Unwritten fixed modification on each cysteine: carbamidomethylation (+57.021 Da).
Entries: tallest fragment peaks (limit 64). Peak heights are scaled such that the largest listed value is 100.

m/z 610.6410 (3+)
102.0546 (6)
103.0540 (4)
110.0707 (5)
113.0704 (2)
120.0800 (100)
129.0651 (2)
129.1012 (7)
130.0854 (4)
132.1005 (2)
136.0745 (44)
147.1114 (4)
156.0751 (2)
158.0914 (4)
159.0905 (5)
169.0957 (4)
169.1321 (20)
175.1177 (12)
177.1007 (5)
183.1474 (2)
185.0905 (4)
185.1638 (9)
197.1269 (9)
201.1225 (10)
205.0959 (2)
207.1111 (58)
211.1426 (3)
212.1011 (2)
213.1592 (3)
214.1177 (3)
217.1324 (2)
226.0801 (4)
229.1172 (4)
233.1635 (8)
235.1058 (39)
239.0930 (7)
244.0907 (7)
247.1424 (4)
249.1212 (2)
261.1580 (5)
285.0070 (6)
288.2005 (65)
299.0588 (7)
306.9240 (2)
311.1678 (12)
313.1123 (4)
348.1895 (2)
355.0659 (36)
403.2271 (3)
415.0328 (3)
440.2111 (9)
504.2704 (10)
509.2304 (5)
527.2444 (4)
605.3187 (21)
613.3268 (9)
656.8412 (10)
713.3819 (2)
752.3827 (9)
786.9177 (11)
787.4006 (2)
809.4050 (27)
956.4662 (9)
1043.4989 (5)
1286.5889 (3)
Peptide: AYLPVNESFGFTTDLR
Posterior probability: 99%
Mods: none
Mass error: +0.9 ppm
Cleavages seen: 12 of 15
Source protein: Elongation factor 2 (DASC09_040460, A0AAV5QQ82)
Residues the ladder does not order: A1-Y2, P4-V5, N6-E7
Identified fragments:
mz,ion
102.0546,E immonium
120.0800,F immonium
136.0745,Y immonium
158.0914,y1-NH3
169.1321,PV-CO internal
175.1177,y1
177.1007,FG-CO internal
183.1474,LP-CO internal
197.1269,PV internal
201.1225,DL-CO internal
205.0959,FG internal
207.1111,a2
211.1426,LP internal
214.1177,VN internal
226.0801,NE-H2O internal
229.1172,DL internal
235.1058,b2
244.0907,NE internal
249.1212,FT internal
288.2005,y2
311.1678,PVN internal
348.1895,b3
403.2271,y3
440.2111,PVNE internal
504.2704,y4
527.2444,PVNES internal
605.3187,y5
752.3827,y6
787.4006,b7
809.4050,y7
956.4662,y8
1043.4989,y9
1286.5889,y11

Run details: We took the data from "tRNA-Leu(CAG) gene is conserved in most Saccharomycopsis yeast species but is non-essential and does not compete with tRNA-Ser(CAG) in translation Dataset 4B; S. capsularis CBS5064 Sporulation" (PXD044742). The biological material was derived from Saccharomycopsis capsularis. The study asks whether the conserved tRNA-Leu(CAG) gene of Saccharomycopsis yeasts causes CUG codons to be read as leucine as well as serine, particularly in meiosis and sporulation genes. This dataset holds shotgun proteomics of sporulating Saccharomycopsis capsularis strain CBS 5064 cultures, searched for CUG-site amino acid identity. Peptides were produced with trypsin as the protease. Which instrument? Q Exactive. The peak lists were processed by MaxQuant, which moves fragments of known charge to their 1+ m/z.